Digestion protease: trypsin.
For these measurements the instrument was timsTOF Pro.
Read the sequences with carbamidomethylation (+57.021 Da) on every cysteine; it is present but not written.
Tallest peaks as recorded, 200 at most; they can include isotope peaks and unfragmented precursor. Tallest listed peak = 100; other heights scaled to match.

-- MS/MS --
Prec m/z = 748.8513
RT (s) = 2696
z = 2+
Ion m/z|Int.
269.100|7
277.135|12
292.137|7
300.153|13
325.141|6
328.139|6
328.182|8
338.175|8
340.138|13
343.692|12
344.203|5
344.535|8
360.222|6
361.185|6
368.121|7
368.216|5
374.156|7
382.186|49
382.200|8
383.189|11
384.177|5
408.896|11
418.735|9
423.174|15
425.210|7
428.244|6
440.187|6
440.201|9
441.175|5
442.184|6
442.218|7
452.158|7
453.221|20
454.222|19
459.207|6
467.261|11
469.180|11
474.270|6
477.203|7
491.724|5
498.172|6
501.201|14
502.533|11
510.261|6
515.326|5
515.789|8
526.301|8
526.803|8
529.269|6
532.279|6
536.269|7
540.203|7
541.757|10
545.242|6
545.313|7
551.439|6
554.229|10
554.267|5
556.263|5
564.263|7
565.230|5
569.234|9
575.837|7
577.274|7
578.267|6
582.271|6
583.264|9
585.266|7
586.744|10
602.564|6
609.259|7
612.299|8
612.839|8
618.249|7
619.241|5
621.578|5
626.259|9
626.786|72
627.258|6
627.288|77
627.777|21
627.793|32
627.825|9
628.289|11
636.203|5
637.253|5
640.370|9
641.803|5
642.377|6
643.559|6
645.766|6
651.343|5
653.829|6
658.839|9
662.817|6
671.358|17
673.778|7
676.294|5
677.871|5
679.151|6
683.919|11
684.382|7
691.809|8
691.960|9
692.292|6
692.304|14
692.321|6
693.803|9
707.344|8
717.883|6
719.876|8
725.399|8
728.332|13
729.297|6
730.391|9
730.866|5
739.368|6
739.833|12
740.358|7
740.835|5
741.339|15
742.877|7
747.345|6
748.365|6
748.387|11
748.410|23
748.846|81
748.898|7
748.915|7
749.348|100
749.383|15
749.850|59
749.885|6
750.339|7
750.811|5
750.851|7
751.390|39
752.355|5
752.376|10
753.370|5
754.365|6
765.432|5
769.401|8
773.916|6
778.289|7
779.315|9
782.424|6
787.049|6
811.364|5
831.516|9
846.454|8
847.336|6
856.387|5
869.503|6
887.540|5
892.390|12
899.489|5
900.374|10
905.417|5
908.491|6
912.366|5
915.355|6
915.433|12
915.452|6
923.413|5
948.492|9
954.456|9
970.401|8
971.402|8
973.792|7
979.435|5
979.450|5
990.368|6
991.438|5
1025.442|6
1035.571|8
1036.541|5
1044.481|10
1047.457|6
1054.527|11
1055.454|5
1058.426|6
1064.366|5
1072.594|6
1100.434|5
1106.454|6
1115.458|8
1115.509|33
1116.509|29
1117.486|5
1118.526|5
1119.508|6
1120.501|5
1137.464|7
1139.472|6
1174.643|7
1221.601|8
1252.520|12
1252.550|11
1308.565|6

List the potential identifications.
LMHAEYFMNNVK (confidence 99%)

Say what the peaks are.
360.222 -> y3, 474.270 -> y4, 752.376 -> y6, 915.433 -> y7, 1044.481 -> y8, 1115.509 -> y9, 1252.550 -> y10, 626.786 -> y10++, 692.304 -> y11++, 382.186 -> b3, 453.221 -> b4, 582.271 -> b5, 892.390 -> b7, 1137.464 -> b9, 569.234 -> b9++, 626.259 -> b10++, 564.263 -> b5-H2O, 554.267 -> a5, 739.833 -> prec-H2O++, 748.846 -> prec++, 340.138 -> int MHA, 469.180 -> int MHAE, 501.201 -> int HAEY, 383.189 -> b3 M+1, 627.288 -> y10++ M+1, 627.793 -> y10++ M+2, 628.289 -> y10++ M+3, 749.348 -> prec++ M+1, 749.850 -> prec++ M+2, 1116.509 -> y9 M+1